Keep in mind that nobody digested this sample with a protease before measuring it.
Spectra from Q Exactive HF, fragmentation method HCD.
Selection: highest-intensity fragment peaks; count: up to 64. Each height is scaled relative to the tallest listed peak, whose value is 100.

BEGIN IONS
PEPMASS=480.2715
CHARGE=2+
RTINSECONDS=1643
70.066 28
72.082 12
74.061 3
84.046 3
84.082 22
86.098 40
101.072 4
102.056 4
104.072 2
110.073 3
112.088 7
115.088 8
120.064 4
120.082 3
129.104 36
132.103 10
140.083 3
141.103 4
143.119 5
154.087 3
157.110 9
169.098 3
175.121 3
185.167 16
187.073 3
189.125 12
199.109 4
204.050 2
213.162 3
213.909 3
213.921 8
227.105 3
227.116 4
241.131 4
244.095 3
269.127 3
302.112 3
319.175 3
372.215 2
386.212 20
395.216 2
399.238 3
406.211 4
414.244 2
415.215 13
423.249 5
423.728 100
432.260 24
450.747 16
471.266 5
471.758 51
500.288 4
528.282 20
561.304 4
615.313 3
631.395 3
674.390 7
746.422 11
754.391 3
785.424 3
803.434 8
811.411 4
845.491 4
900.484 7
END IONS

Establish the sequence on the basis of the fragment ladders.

Neutral precursor mass: 958.528 Da, from m/z 480.2715 at charge 2+.

Reading the y ions from the C-terminus, with water plus a proton (19.018) as the start:
y1 132.103: +113.085 = L/I
y2 189.125: +57.022 = G
y4 432.260: +243.135 = possibly D + K, or R + S (order not shown)
y5 561.304: +129.044 = E
y6 674.390: +113.086 = L/I
y7 803.434: +129.044 = E
Gap from the last y ion to MH+: 156.10 = R

For the b series, read from the N-terminus and start from a proton (1.007):
b(n) 399.238: +398.231 = an unresolved gap
b(n) 528.282: +129.044 = E
b(n) 615.313: +87.031 = S
From the last b ion to the whole peptide (MH+ - H2O): 326.21 = an unresolved gap

b 615.313 plus y 189.125 differs from the neutral mass plus two protons by 156.11 = R

The peptide REIESRGL is the match, with a theoretical mass of 958.520 Da. These steps cannot tell L from I.

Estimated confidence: confident
Assigned peaks: y_1 132.103, y_2 189.125, y_4 432.260, y_5 561.304, y_6 674.390, y_7 803.434, b_3 399.238, b_4 528.282, b_5 615.313, b_6++ 386.212, y_4-H2O 414.244, y_7-H2O 785.424, b_2-NH3 269.127, b_6-NH3 754.391, b_7-NH3 811.411, b_7-NH3++ 406.211, a_4 500.288, prec-H2O++ 471.266, prec-NH3++ 471.758, E-H2O immonium 84.046, L/I immonium 86.098, E immonium 102.056, R-NH3 immonium 112.088